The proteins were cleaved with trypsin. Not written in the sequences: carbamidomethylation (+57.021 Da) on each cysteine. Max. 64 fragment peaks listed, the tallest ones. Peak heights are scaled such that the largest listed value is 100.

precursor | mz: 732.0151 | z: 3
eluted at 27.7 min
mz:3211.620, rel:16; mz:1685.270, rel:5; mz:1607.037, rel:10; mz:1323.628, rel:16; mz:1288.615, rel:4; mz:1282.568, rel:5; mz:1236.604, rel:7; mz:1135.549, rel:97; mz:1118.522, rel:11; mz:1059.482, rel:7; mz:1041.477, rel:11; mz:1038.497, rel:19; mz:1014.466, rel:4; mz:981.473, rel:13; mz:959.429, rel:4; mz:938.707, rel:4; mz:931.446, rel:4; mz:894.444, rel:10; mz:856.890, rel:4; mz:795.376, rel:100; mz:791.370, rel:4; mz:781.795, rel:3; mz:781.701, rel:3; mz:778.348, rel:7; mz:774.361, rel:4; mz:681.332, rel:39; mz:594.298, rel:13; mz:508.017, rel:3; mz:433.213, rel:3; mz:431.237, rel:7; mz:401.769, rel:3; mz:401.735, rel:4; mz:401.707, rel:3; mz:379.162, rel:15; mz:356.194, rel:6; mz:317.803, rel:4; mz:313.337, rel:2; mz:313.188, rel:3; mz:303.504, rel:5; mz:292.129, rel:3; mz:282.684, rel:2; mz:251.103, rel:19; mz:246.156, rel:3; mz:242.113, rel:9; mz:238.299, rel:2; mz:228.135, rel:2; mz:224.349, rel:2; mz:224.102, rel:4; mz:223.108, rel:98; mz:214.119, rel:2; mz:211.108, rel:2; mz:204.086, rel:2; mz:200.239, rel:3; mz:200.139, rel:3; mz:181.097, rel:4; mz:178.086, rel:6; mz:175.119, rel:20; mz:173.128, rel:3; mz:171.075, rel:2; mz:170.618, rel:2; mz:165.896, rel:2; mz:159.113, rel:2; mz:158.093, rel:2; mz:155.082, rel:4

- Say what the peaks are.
  y1 175.119
y3 431.237
y4 594.298
y5 681.332
y6 795.376
y7 894.444
y8 981.473
y9 1038.497
y10 1135.549
y11 1236.604
y12 1323.628
b2 251.103
b3 379.162
b9 1059.482
y1-NH3 158.093
y6-NH3 778.348
y10-NH3 1118.522
b9-H2O 1041.477
a2 223.108
internal PG 155.082
internal QV-CO 200.139
internal VN 214.119
internal PGS-H2O 224.102
internal QV 228.135
internal PGS 242.113
internal YQ 292.129
internal QVQ 356.194

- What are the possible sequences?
  SYQVQQHSTPGSVNSYQQR
Posterior probability: 0.99

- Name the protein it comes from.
  SH2 domain-containing protein (A0A5K4FAP3), residues 1062 to 1080 (not unique: other genes encoding it, 1).